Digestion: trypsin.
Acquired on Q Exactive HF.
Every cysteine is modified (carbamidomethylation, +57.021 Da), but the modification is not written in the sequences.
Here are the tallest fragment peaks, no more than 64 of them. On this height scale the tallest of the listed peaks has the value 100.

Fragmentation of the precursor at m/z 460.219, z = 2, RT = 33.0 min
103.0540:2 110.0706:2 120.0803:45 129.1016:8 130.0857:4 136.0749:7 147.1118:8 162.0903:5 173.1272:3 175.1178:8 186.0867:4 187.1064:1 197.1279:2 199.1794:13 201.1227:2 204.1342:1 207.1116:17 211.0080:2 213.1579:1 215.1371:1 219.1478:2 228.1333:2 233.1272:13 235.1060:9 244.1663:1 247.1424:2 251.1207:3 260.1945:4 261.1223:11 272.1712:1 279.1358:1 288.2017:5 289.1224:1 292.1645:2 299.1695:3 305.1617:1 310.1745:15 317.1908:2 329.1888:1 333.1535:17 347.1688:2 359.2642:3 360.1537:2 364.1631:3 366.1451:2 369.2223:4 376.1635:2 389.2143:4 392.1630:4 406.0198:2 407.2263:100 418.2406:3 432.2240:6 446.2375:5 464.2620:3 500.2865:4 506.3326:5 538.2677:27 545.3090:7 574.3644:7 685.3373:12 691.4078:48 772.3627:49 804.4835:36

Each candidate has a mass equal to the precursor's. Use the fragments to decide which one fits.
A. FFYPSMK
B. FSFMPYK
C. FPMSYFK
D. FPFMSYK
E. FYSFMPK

FSFMPYK, candidate B. The b and y ion matches total 2 for A, 7 for B, 3 for C, 3 for D and 4 for E.

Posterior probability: 99%
Ions assigned:
* 147.1118 = y1+
* 310.1745 = y2+
* 407.2263 = y3+
* 538.2677 = y4+
* 685.3373 = y5+
* 772.3627 = y6+
* 235.1060 = b2+
* 129.1016 = y1-H2O+
* 130.0857 = y1-NH3+
* 292.1645 = y2-H2O+
* 389.2143 = y3-H2O+
* 261.1223 = y4-NH3++
* 364.1631 = b3-H2O+
* 207.1116 = a2+
* 366.1451 = internal SFM
* 376.1635 = internal FMP
* 392.1630 = internal MPY
* 120.0803 = immonium F
* 136.0749 = immonium Y